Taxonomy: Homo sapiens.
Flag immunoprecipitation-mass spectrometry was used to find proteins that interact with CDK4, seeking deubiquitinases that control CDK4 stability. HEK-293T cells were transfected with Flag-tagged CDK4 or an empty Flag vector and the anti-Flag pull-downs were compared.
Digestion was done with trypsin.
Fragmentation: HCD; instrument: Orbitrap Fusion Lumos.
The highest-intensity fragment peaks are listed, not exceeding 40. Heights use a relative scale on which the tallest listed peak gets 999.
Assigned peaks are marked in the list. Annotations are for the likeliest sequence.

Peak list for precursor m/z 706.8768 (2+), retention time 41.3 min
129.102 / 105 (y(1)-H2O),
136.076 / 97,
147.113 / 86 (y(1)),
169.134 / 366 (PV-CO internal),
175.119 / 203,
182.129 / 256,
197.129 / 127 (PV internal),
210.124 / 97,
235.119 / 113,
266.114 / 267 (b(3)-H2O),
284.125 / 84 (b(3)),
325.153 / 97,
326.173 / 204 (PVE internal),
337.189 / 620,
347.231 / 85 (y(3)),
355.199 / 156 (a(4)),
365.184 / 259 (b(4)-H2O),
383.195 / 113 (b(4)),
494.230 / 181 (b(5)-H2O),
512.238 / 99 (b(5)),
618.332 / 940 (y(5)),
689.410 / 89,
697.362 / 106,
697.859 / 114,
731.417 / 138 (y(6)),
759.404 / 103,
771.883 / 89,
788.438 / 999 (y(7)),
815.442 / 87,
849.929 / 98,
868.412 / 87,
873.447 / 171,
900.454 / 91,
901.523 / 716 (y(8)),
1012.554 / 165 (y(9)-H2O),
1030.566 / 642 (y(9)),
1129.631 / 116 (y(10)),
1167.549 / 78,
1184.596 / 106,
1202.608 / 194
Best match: EGPVEIGLPC[+71.0371]SIK (moderate, 75%); or something unlisted (very low, 25%)
Precursor neutral mass: 1411.739 Da